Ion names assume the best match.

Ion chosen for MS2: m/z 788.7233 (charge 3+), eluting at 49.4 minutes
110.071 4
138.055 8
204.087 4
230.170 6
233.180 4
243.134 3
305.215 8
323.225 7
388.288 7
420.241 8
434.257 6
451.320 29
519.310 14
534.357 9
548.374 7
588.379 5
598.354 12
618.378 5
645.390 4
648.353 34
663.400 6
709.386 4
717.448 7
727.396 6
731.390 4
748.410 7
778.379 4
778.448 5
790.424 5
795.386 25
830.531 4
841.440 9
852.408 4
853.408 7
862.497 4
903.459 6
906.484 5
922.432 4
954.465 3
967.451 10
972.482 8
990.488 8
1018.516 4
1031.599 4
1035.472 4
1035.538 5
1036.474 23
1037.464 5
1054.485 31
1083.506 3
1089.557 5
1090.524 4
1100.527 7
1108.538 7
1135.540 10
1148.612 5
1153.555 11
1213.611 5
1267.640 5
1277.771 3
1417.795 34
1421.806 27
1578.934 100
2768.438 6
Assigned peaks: y1 451.320 | y2 598.354 | y3 727.396 | y4 841.440 | b1 420.241 | b2 519.310 | b3 648.353 | b4 795.386 | b5 852.408 | y2-CH4SO 534.357 | y3-CH4SO 663.400 | y3-H2O 709.386 | y5-CH4SO 906.484 | y7-CH4SO 1148.612 | b4-CH4SO 731.390 | b7-H2O 1035.472 | tag ion 305.215
Matches:
- [TMTpro]-DVEM[Oxidation]GNSVIEENEM[Oxidation]K[TMTpro]	firm, 99%
Modifications: a TMTpro tag on the N-terminus, oxidation on M4, oxidation on M14 and a TMTpro tag on K15; Elemental formula: C85[13C]14H164N20[15N]4O37S2; Theoretical neutral mass: 2363.1482 Da; Bonds covered: 9 of 14; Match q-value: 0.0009; Species: Rattus norvegicus; Measured neutral mass: 2363.148 Da; Order not fixed by the main ion series: N6-E11

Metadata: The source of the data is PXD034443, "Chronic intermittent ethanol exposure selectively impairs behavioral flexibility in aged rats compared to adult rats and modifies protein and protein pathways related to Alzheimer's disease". Species: Rattus norvegicus. Sample conditions: material: hippocampus; time: aged (70 weeks old at start); tmt mix: ethanol gavage and water gavage rats; fraction: 8. Peptides were produced with trypsin as the protease. Acquired on Q Exactive HF.